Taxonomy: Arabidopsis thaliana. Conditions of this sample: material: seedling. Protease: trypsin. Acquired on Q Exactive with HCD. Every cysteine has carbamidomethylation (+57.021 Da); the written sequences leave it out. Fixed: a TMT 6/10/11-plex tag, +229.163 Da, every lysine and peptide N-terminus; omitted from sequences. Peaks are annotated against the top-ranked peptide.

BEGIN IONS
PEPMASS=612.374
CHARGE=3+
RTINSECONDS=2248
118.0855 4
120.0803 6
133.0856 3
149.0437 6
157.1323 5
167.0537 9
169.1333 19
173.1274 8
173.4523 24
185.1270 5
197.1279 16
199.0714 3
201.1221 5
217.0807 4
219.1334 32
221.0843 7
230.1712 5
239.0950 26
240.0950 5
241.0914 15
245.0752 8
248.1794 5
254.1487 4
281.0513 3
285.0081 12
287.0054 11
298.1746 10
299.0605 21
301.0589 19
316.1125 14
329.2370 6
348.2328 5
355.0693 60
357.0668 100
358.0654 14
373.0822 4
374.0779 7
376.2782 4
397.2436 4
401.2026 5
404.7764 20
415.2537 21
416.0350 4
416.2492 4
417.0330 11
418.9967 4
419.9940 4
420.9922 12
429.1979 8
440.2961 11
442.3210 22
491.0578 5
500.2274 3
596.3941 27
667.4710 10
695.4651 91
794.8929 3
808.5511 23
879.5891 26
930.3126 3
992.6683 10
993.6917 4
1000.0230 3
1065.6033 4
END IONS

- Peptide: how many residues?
  It contains 16 residues.

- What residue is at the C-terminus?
  Valine [V].

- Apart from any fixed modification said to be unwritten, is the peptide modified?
  No, none to report.

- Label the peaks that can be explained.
  - 118.0855: y1 +V
- 219.1334: y2 +T
- 415.2537: y4 +PV
- 329.2370: b1 +V
- 442.3210: b2 +L
- 596.3941: b4 +PG
- 695.4651: b5 +V
- 808.5511: b6 +I
- 879.5891: b7 +A
- 992.6683: b8 +L
- 201.1221: y2-H2O
- 397.2436: y4-H2O
- 667.4710: a5
- 254.1487: int(PGV)
- 298.1746: int(PVT)
- 316.1125: int(DEA)
- 429.1979: int(ALDE)
- 230.1712: intact tag

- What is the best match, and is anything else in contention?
  1) VLPGVIALDEAIPVTV	confident, 99%

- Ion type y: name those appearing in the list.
  y1, y2 and y4.

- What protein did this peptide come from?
  Phosphoglycerate kinase 1, chloroplastic (PGK1, Q9LD57), residues 466 to 481.